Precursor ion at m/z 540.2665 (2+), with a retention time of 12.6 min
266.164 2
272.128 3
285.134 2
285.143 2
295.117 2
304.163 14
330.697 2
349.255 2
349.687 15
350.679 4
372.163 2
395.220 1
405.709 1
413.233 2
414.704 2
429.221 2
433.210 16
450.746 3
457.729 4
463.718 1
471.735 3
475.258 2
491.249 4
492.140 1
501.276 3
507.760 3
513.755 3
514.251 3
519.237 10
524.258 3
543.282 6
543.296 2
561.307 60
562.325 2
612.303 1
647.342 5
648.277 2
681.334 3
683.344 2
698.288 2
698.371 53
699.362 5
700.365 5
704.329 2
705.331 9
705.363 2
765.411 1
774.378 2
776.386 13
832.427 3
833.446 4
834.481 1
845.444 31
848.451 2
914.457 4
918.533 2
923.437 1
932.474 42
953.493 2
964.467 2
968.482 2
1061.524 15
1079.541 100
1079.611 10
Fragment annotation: {"y2 +ER": 304.163, "y3 +E": 433.210, "y4 +K": 561.307, "y5 +H": 698.371, "y5++": 349.687, "y6 +F": 845.444, "y7 +S": 932.474, "b4": 519.237, "b5 +K": 647.342, "b6 +E": 776.386, "y4-H2O": 543.296, "y5-NH3": 681.334, "y6-NH3++": 414.704, "y7-H2O": 914.457, "y7-H2O++": 457.729, "a4": 491.249, "precursor": 1079.541, "internal HK": 266.164, "internal FHK": 413.233}
Potential peptides:
  FSFHKEER, very high, 98%
Modifications: none
Elemental formula: C49H70N14O14
Backbone bonds with an ion: 6 of 7
Measured neutral mass: 1078.518 Da
Order not shown by the fragments: E7-R8

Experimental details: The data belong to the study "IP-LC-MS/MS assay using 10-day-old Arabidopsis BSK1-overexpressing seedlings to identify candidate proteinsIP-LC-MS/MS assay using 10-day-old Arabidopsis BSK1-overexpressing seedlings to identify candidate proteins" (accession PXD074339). Derived from Arabidopsis thaliana. Sample details: material: seedlings; time: 10 days; extract: anti-GFP immunoprecipitation. Proteins were cut into peptides with trypsin. Fragment spectra were generated by CID and measured on timsTOF Pro.